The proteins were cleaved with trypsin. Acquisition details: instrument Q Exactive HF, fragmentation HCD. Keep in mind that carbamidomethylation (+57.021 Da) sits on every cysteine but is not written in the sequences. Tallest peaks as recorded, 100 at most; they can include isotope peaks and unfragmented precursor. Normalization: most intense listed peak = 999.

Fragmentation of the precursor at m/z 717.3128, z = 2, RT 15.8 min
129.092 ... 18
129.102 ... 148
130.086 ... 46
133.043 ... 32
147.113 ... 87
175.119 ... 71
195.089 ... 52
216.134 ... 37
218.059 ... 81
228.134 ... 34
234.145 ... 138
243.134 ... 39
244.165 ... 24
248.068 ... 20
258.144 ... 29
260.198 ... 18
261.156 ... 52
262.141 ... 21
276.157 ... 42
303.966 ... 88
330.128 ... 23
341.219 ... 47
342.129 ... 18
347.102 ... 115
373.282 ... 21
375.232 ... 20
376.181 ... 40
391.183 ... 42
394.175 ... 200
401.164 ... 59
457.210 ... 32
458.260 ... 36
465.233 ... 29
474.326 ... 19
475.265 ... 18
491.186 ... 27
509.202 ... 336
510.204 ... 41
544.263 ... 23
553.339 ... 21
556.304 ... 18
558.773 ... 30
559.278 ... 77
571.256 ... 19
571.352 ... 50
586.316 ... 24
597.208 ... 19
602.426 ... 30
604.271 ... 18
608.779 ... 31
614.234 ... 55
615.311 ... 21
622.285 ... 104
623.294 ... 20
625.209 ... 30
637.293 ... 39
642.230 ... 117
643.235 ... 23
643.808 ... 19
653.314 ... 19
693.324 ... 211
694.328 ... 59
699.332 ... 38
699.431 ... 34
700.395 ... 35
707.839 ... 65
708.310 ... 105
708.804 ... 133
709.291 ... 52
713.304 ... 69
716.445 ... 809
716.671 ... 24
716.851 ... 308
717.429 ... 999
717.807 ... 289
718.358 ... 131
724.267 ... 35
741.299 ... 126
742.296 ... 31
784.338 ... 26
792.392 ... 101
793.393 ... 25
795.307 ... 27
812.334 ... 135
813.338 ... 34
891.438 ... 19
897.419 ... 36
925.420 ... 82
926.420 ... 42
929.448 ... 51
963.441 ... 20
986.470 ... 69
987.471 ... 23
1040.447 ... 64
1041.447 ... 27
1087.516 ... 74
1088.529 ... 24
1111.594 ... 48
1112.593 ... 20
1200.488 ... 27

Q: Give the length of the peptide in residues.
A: A total of 13 residues.

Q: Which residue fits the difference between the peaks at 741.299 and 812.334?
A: A difference of 71.035 is observed; it matches alanine (A), residue mass 71.037.

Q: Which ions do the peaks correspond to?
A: 129.10 is y1-18, 130.09 is y1-17, 133.04 is a1, 147.11 is y1, 195.09 is internal GH, 216.13 is y2-18, 218.06 is b2, 234.15 is y2, 248.07 is internal CS, 347.10 is b3, 394.18 is y3, 465.23 is y8^2+, 491.19 is y4-18, 509.20 is y4, 510.20 is y4 isotope, 544.26 is y10^2+, 604.27 is y5-18, 608.78 is y11^2+, 614.23 is a6, 622.29 is y5, 623.29 is y5 isotope, 637.29 is y12^2+, 642.23 is b6, 643.24 is b6 isotope, 693.32 is y6, 694.33 is y6 isotope, 708.31 is prec-18^2+, 708.80 is prec-17^2+, 713.30 is a7, 741.30 is b7, 742.30 is b7 isotope, 784.34 is a8, 792.39 is y7, 793.39 is y7 isotope, 812.33 is b8, 813.34 is b8 isotope, 897.42 is a9, 925.42 is b9, 926.42 is b9 isotope, 929.45 is y8, 986.47 is y9, 987.47 is y9 isotope, 1040.45 is b10, 1041.45 is b10 isotope, 1087.52 is y10, 1088.53 is y10 isotope, 1200.49 is b11

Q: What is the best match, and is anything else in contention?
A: CGETGHVAIN[Deamidated]CSK
Confidence: 0.99

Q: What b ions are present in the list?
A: b2, b3, b6, b7, b8, b9, b10 and b11.